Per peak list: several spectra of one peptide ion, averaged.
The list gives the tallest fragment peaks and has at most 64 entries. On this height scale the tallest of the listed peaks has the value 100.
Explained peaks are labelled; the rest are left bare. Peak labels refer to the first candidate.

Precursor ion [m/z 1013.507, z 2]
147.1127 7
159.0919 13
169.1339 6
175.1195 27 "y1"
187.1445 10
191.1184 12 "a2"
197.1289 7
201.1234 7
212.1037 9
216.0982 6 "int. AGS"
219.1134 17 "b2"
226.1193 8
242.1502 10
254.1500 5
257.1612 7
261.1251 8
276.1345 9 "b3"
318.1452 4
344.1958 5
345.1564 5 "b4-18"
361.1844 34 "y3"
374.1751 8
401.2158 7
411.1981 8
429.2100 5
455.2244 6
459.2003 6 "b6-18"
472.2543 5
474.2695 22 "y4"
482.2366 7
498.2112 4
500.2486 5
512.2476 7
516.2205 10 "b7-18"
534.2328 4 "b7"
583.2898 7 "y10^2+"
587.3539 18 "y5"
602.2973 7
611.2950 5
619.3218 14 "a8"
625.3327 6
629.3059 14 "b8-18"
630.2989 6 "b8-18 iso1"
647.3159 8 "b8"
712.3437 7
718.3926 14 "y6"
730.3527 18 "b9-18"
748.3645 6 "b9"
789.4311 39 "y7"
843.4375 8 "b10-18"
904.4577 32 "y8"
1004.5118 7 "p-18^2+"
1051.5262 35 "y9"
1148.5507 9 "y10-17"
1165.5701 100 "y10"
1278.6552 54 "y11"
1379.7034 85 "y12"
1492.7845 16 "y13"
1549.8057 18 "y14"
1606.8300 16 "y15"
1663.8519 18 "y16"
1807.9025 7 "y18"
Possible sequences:
#1 FAGSGGGLTINFDAMLLGER (confident)
Matched intensity: 78%
Bonds covered: 17 of 19
Protein: Nucleoid-associated protein YejK (yejK, P33920)
Residues: 285-304
Species: Escherichia coli
Stretches of unproven order: F1-A2, G18-E19

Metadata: The sample under study is from Escherichia coli. The experiment used HCD for fragmentation.